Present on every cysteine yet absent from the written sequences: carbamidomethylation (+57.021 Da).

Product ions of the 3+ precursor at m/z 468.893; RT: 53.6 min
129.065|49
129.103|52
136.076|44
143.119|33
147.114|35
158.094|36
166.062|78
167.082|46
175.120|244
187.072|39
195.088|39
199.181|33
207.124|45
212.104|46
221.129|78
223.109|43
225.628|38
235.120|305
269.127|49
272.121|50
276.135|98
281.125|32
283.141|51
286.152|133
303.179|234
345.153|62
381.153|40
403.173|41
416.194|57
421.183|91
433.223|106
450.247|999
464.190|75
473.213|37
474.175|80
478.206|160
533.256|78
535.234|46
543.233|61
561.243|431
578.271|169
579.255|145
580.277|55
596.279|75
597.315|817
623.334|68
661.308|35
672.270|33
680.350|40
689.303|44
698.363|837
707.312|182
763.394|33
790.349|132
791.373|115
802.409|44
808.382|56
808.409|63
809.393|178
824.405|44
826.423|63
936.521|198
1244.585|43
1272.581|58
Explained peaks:
m/z 175.120: y1 +R
m/z 303.179: y2 +Q
m/z 450.247: y3 +F
m/z 225.628: y3(2+)
m/z 597.315: y4 +F
m/z 698.363: y5 +T
m/z 826.423: y6 +Q
m/z 235.120: b2 +PH
m/z 421.183: b4 +GE
m/z 478.206: b5 +G
m/z 579.255: b6 +T
m/z 707.312: b7 +Q
m/z 158.094: y1-NH3
m/z 286.152: y2-NH3
m/z 433.223: y3-NH3
m/z 680.350: y5-H2O
m/z 808.409: y6-H2O
m/z 809.393: y6-NH3
m/z 403.173: b4-H2O
m/z 561.243: b6-H2O
m/z 281.125: b6-H2O(2+)
m/z 689.303: b7-H2O
m/z 345.153: b7-H2O(2+)
m/z 790.349: b8-H2O
m/z 207.124: a2
m/z 187.072: int GE
m/z 195.088: int HG
m/z 276.135: int FQ
m/z 381.153: int HGEG
Putative peptide: PHGEGTQTFFQR (very high, 98%)
Mods: none
Elemental formula: C62H89N19O19
Calculated mass: 1403.6582 Da
Matched intensity: 73%
Bonds covered: 9 of 11
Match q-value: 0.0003
Protein: ATP synthase subunit gamma (g.2178, A0A1B6EJI0)
Protein positions: 44-55

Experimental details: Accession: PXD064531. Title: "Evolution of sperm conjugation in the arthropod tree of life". The sample: organism: Cuerna striata; material: spermatostyles (pooled from several males); extract: SDS-PAGE gel slice, in-gel tryptic digest; fraction: gel slice 3. Proteins were proteolysed with trypsin. Instrument | Orbitrap Fusion Lumos.